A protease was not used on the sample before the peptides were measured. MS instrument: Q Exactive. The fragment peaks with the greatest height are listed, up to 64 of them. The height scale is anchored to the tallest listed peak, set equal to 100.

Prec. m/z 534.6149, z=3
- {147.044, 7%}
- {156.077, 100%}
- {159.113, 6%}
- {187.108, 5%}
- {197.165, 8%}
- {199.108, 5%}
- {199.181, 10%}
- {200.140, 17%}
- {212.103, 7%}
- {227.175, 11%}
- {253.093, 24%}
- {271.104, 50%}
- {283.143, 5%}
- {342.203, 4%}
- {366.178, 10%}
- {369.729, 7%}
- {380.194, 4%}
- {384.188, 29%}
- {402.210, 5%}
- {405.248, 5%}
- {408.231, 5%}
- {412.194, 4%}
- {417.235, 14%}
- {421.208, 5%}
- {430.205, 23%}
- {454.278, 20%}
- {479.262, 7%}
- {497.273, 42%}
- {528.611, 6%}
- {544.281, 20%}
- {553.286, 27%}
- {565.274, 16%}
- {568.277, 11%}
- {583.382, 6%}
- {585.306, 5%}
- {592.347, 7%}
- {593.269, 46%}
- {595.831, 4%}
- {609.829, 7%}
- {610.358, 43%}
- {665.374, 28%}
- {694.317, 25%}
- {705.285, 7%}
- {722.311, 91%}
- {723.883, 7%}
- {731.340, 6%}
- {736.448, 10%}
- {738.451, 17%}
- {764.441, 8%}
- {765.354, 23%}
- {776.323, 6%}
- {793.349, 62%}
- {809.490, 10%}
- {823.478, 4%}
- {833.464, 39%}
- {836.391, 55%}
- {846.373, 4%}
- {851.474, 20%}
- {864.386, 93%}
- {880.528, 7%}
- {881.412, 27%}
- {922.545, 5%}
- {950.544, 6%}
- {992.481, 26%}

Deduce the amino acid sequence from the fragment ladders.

In neutral form, the 3+ precursor at m/z 534.6149 has a mass of 1600.823 Da.

y series | from C-terminus | start H2O + H+ (19.018):
y1 156.077: +137.059 = H
y2 271.104: +115.027 = D
y3 384.188: +113.084 = L/I
y4 497.273: +113.085 = L/I
y5 610.358: +113.085 = L/I
y6 738.451: +128.093 = K
y7 809.490: +71.039 = A
y8 880.528: +71.038 = A
From the final y ion to the whole peptide (MH+): 721.30 = a gap (residues unknown)

b ladder from the N-terminus, baseline proton = 1.007:
b? 430.205: +429.198 = a gap (residues unknown)
b? 593.269: +163.064 = Y
b? 722.311: +129.042 = E
b? 793.349: +71.038 = A
b? 864.386: +71.037 = A
b? 992.481: +128.095 = K

From these steps alone: [gap 429.198]YEAAKLLLDH. I and L are not distinguished.

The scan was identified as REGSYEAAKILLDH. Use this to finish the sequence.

REGS accounts for the 429.198 gap (calc. 429.197).
The peptide's calculated mass is 1600.821 Da.

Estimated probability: 85%
Competing matches: REGSYEAAKLLLDH, probability 15%
Fragment ions for the first candidate: {"y1": 156.077, "y2": 271.104, "y3": 384.188, "y4": 497.273, "y5": 610.358, "y6": 738.451, "y6++": 369.729, "y7": 809.490, "y7++": 405.248, "y8": 880.528, "b4": 430.205, "b5": 593.269, "b6": 722.311, "b7": 793.349, "b8": 864.386, "b9": 992.481, "b10++": 553.286, "b11++": 609.829, "b13++": 723.883, "y2-H2O": 253.093, "y3-H2O": 366.178, "y4-H2O": 479.262, "y5-H2O": 592.347, "b4-H2O": 412.194, "b6-NH3": 705.285, "b7-NH3": 776.323, "b8-H2O": 846.373, "b10-H2O++": 544.281, "a4": 402.210, "a5": 565.274, "a6": 694.317, "a7": 765.354, "a8": 836.391, "precursor-H2O+++": 528.611, "internal-IL-CO": 199.181, "internal-AK": 200.140, "internal-IL": 227.175, "internal-LLD": 342.203}